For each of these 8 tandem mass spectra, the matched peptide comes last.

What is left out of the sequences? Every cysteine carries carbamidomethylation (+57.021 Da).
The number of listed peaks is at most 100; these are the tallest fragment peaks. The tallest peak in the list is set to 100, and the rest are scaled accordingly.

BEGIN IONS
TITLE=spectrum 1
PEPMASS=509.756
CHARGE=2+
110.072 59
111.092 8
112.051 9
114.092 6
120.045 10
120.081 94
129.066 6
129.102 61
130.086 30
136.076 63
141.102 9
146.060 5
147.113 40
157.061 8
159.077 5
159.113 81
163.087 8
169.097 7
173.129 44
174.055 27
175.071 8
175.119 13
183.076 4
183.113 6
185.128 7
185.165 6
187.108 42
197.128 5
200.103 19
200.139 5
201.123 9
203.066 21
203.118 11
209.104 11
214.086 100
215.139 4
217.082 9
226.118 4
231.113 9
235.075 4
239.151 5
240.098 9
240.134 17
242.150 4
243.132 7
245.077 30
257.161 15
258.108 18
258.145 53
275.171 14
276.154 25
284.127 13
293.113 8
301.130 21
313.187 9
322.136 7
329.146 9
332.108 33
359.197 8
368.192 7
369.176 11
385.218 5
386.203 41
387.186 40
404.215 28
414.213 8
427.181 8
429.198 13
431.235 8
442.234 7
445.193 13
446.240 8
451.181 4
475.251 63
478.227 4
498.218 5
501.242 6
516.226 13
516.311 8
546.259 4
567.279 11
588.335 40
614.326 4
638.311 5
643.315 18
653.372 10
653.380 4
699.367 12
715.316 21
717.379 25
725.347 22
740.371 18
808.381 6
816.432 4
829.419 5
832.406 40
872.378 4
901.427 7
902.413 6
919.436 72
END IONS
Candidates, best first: {"VSDELAQEK": "99%"}
Molecular formula: C42H71N11O18
Theoretical neutral mass: 1017.4979 Da
Order not fixed by the main ion series: none
Fragment ions: y(1)-18 = 129.102, y(1)-17 = 130.086, y(1) = 147.113, a(2) = 159.113, b(2)-18 = 169.097, b(2) = 187.108, y(2)-18 = 258.145, y(2) = 276.154, b(3)-18 = 284.127, int LAQ = 313.187, int AQE = 329.146, int SDE = 332.108, y(3)-18 = 386.203, y(3)-17 = 387.186, y(3) = 404.215, int DELA = 429.198, int SDEL = 445.193, y(4) = 475.251, prec-17^2 = 501.242, y(5) = 588.335, y(6)-18 = 699.367, y(6) = 717.379, b(7)-18 = 725.347, y(7) = 832.406, y(8)-18 = 901.427, y(8)-17 = 902.413, y(8) = 919.436

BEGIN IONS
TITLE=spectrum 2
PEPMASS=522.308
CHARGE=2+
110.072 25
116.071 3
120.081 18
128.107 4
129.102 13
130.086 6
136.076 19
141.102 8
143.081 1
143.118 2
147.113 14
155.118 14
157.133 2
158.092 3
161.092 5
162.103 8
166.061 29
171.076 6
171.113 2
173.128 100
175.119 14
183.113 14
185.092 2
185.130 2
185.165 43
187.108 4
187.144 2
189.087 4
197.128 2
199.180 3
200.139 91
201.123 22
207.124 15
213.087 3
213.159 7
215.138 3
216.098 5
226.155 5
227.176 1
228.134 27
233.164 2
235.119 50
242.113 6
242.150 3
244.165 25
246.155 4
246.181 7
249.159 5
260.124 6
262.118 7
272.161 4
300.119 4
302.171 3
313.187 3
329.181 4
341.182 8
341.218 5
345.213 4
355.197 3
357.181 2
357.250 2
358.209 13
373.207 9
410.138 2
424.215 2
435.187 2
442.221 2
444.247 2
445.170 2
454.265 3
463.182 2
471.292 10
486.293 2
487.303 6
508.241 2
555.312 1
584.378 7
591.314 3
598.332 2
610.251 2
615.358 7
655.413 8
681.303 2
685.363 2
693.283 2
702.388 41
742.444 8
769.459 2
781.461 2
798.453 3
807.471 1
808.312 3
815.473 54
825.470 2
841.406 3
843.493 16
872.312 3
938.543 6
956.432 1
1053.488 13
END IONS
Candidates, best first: {"SITSAILNPK": "99%"}
Molecular formula: C46H82N12O15
Theoretical neutral mass: 1042.6023 Da
Order not fixed by the main ion series: S1-I2
Fragment ions: y(1)-18 = 129.102, y(1)-17 = 130.086, y(1) = 147.113, a(2) = 173.128, b(2)-18 = 183.113, b(2) = 201.123, y(2)-18 = 226.155, int TSA-18 = 242.113, y(2) = 244.165, int TSA = 260.124, int SAI = 272.161, b(3) = 302.171, y(3)-17 = 341.182, int ILN = 341.218, y(3) = 358.209, int ITSA = 373.207, y(4)-17 = 454.265, y(4) = 471.292, b(6)-18 = 555.312, y(5) = 584.378, y(6) = 655.413, y(7) = 742.444, y(8) = 843.493

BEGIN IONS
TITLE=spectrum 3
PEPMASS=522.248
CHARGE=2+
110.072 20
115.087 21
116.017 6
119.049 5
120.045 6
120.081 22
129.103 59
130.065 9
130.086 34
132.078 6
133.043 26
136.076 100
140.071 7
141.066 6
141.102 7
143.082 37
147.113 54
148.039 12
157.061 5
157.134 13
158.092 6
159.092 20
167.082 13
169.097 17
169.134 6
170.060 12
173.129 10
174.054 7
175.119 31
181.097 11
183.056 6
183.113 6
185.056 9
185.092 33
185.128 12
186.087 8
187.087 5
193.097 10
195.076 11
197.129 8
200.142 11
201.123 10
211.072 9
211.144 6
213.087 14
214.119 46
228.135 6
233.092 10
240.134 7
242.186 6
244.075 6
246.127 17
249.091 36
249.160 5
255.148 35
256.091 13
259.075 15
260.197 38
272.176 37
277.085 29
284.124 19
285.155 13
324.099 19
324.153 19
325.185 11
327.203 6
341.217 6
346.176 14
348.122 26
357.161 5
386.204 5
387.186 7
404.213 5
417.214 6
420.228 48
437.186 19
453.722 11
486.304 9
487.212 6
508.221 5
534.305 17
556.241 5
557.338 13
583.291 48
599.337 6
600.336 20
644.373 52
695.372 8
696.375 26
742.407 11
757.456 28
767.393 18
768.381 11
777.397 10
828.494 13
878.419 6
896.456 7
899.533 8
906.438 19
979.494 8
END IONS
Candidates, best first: {"M[+15.9949]EALYCLK": "99%"}
Molecular formula: C45H74N10O14S2
Theoretical neutral mass: 1042.4827 Da
Order not fixed by the main ion series: none
Fragment ions: y(1)-18 = 129.103, y(1)-17 = 130.086, imm C(cam) = 133.043, imm Y = 136.076, y(1) = 147.113, b(2)-64 = 213.087, y(2)-18 = 242.186, a(2) = 249.091, b(2)-18 = 259.075, y(2) = 260.197, b(2) = 277.085, b(3)-64 = 284.124, b(3) = 348.122, y(3) = 420.228, int LYC = 437.186, int ALYC = 508.221, y(4) = 583.291, y(5) = 696.375, y(7) = 896.456

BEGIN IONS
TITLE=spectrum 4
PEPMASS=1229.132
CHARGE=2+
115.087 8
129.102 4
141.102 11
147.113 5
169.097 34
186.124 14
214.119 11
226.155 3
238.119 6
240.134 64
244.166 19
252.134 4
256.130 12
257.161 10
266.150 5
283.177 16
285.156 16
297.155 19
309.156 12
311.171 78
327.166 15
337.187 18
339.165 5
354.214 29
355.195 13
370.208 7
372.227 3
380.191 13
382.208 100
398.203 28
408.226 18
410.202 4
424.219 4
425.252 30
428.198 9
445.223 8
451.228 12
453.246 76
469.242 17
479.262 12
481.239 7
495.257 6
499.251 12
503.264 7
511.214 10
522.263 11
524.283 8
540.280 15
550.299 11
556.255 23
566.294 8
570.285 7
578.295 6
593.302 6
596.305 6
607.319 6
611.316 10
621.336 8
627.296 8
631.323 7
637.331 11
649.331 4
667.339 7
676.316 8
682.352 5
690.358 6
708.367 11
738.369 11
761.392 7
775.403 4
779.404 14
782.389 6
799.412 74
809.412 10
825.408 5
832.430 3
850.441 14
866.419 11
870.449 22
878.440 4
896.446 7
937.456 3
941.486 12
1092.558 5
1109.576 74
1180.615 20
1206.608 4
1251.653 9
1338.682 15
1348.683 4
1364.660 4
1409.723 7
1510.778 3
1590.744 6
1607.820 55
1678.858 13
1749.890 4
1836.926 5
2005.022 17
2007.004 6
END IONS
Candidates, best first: {"GGKPEAAPATPDDARKLPNADHTK": "85%"}
Molecular formula: C104H169N33O36
Theoretical neutral mass: 2456.2408 Da
Organism: Spodoptera frugiperda
Order not fixed by the main ion series: G1-E5, T10-L17, P18-T23
Fragment ions: y(1)-18 = 129.102, y(1) = 147.113, b(5)-18 = 451.228, b(5) = 469.242, b(6)-18 = 522.263, b(6) = 540.280, b(7)-18 = 593.302, b(7) = 611.316, b(8)-18 = 690.358, b(8) = 708.367, b(9)-18 = 761.392, b(9) = 779.404, y(7) = 782.389, y(8)-17 = 878.440, y(12)-17 = 1348.683, y(15) = 1678.858, y(16) = 1749.890

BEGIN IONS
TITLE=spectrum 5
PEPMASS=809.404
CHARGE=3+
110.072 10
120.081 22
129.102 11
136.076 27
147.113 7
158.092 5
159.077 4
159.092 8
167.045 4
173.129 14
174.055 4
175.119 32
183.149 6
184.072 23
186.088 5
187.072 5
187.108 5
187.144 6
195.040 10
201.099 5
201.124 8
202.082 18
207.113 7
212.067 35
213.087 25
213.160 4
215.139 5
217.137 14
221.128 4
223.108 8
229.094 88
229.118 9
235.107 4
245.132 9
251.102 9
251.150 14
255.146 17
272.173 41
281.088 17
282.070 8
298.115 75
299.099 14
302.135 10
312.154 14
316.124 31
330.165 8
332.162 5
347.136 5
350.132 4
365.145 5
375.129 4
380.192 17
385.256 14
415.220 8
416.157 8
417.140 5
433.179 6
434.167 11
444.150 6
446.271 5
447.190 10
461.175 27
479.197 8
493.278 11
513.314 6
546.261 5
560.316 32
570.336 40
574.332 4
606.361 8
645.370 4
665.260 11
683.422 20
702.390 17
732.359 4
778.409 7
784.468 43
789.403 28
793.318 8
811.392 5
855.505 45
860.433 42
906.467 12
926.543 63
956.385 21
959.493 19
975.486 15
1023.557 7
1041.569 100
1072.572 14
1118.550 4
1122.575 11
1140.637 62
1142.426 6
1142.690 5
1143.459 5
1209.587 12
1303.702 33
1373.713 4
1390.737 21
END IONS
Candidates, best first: {"IHELLGDQPDVSFDASGAQATVR": "90%"}
Molecular formula: C104H164N30O37
Theoretical neutral mass: 2425.1874 Da
Organism: Spodoptera frugiperda
Order not fixed by the main ion series: I1-H2, G6-D7, P9-D10, S12-F13, D14-S16, A20-V22
Fragment ions: imm H = 110.072, imm F = 120.081, y(1)-17 = 158.092, y(1) = 175.119, b(2) = 251.150, b(3) = 380.192, y(4) = 446.271, b(4) = 493.278, y(5) = 574.332, b(5) = 606.361, y(6) = 645.370, y(7) = 702.390, b(7) = 778.409, b(8) = 906.467, y(10) = 975.486, b(10) = 1118.550, y(12) = 1209.587

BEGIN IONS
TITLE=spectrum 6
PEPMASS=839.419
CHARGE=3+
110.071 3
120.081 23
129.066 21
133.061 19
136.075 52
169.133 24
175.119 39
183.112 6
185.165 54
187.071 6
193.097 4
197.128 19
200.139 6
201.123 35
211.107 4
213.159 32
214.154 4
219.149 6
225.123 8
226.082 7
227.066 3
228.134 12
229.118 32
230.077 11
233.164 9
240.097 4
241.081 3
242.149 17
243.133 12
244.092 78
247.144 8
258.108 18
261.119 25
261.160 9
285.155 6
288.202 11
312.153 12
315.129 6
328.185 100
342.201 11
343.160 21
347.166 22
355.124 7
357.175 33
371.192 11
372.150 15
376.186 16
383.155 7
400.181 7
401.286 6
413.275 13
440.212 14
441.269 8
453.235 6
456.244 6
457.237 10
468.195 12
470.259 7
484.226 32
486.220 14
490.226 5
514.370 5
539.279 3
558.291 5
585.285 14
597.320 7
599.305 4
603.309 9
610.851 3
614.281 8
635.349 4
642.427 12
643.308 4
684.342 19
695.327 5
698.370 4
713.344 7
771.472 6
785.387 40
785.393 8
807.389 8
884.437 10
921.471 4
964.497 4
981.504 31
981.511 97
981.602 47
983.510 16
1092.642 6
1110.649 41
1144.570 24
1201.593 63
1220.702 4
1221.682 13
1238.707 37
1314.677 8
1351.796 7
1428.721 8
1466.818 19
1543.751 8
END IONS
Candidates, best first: {"GADQLEVFLDNLGYPVTSIHGDR": "99%"}
Molecular formula: C111H170N30O37
Theoretical neutral mass: 2515.2343 Da
Organism: Spodoptera frugiperda
Order not fixed by the main ion series: G1-A2, L5-E6, F8-L9, P15-V16, S18-I19, G21-D22
Fragment ions: imm H = 110.071, imm F = 120.081, b(2) = 129.066, imm Y = 136.075, y(1) = 175.119, b(3)-18 = 226.082, b(3) = 244.092, int NLG = 285.155, int ADQ = 315.129, int LEV = 342.201, int LDN = 343.160, y(3) = 347.166, b(4)-17 = 355.124, int DQL = 357.175, int QLE = 371.192, b(4) = 372.150, int EVF = 376.186, int DNLG = 400.181, int LDNL = 456.244, int QLEV = 470.259, y(4) = 484.226, int DQLE = 486.220, int FLDN = 490.226, b(6) = 614.281, int PVTSIH = 635.349, y(6) = 684.342, b(7) = 713.344, y(7) = 785.393, y(9) = 981.511, y(10) = 1144.570, y(11) = 1201.593, y(12) = 1314.677, y(13) = 1428.721, y(14) = 1543.751

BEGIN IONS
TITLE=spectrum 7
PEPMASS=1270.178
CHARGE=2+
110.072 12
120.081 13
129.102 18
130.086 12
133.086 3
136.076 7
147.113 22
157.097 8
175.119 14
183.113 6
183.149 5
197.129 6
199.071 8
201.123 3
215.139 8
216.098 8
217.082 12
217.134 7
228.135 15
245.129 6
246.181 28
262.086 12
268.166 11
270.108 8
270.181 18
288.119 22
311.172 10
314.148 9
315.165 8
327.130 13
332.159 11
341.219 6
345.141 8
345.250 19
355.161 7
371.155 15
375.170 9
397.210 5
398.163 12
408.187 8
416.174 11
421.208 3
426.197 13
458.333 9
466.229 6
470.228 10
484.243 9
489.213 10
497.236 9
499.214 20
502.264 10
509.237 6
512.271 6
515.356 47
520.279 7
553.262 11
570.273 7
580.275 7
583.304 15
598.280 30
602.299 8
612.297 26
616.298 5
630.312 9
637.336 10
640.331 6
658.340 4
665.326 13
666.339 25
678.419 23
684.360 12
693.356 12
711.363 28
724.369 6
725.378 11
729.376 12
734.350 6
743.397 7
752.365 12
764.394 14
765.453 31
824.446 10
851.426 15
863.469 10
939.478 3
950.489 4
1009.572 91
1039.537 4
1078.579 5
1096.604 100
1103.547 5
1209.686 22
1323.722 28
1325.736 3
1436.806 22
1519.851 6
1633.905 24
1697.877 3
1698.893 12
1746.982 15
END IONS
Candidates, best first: {"VGASEATLLNM[+15.9949]LNISPFSYGLVVK": "99%"}
Molecular formula: C115H187N27O35S
Theoretical neutral mass: 2538.3404 Da
Order not fixed by the main ion series: V1-G2, E5-T7, L9-M11, P16-F17
Fragment ions: imm F = 120.081, a(2) = 129.102, y(1)-17 = 130.086, imm Y = 136.076, y(1) = 147.113, b(2) = 157.097, int IS-18 = 183.113, int TL-18 = 197.129, int SE-18 = 199.071, int IS = 201.123, int TL = 215.139, int GAS = 216.098, int SE = 217.082, int PF-28 = 217.134, b(3) = 228.135, int PF = 245.129, y(2) = 246.181, int NM[+15.9949] = 262.086, int ASE-18 = 270.108, int GLV = 270.181, int ASE = 288.119, int SPF-18 = 314.148, b(4) = 315.165, int SPF = 332.159, int LLN = 341.219, int GASE = 345.141, y(3) = 345.250, int LNM[+15.9949] = 375.170, int SYGL = 421.208, b(5)-18 = 426.197, y(4) = 458.333, int NM[+15.9949]LN = 489.213, b(6)-18 = 497.236, y(5) = 515.356, b(7)-18 = 598.280, b(7) = 616.298, int PFSYGL = 665.326, y(6) = 678.419, b(8)-18 = 711.363, b(8) = 729.376, y(7) = 765.453, b(9)-18 = 824.446, b(10)-17 = 939.478, y(9) = 1009.572, b(11)-64 = 1039.537, y(10) = 1096.604, b(11) = 1103.547, y(11) = 1209.686, y(12) = 1323.722, y(13) = 1436.806, y(14)-64 = 1519.851, y(15)-64 = 1633.905, y(16)-64 = 1746.982

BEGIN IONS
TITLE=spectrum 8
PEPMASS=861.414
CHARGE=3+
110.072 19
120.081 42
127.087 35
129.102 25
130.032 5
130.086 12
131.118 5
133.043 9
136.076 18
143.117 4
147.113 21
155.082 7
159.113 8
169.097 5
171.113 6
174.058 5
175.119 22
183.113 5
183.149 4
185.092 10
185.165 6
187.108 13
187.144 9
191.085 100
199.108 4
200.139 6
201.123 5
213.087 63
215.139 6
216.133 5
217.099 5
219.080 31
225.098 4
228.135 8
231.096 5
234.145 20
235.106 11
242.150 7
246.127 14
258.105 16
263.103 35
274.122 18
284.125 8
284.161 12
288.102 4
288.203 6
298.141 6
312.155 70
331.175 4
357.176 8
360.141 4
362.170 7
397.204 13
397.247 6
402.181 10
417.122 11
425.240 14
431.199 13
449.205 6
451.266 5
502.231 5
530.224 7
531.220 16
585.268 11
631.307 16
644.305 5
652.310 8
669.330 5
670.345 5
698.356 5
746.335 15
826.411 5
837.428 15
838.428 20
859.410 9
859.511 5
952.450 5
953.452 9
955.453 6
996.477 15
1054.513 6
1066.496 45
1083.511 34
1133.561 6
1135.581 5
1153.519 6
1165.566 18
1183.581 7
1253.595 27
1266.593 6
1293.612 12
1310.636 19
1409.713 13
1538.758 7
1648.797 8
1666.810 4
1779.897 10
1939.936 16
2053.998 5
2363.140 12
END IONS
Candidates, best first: {"M[+15.9949]APDVICLQEVQVSHIDSFYSK": "99%"}
Molecular formula: C113H176N28O37S2
Theoretical neutral mass: 2581.2193 Da
Order not fixed by the main ion series: M1-A2, P3-V5, Q12-V13, S18-F19
Fragment ions: imm H = 110.072, imm F = 120.081, y(1)-18 = 129.102, y(1)-17 = 130.086, imm C(cam) = 133.043, imm Y = 136.076, y(1) = 147.113, b(2)-64 = 155.082, int VS-28 = 159.113, int AP = 169.097, int PD-28 = 185.092, int VS = 187.108, a(2) = 191.085, y(3)^2 = 199.108, int VQ-28 = 200.139, int PD = 213.087, y(2)-18 = 216.133, int SF-18 = 217.099, b(2) = 219.080, int SH = 225.098, int VQ = 228.135, y(2) = 234.145, int SF = 235.106, int LQ = 242.150, int IC-28 = 246.127, int IC = 274.122, int APD = 284.125, int PDV = 312.155, int QEV = 357.176, y(3) = 397.204, int CLQ = 402.181, int PDVI = 425.240, a(5) = 502.231, b(5) = 530.224, int CLQE = 531.220, int PDVIC = 585.268, y(5) = 631.307, int PDVICL = 698.356, y(6) = 746.335, y(7) = 859.410, y(8) = 996.477, y(9)-17 = 1066.496, y(9) = 1083.511, y(10)-17 = 1165.566, y(11)-17 = 1293.612, y(11) = 1310.636, y(12) = 1409.713, y(13) = 1538.758, y(14)-18 = 1648.797, y(14) = 1666.810, y(15) = 1779.897, y(16) = 1939.936

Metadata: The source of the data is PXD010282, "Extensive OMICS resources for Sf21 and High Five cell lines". The study's record names Spodoptera frugiperda and Trichoplusia ni. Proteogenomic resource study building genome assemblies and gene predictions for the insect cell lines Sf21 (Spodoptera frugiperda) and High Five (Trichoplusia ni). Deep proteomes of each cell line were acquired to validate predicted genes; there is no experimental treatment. The protein sample was treated with trypsin for digestion. Peaks come from MaxQuant's processed lists, in which most multiply charged fragments are given as 1+.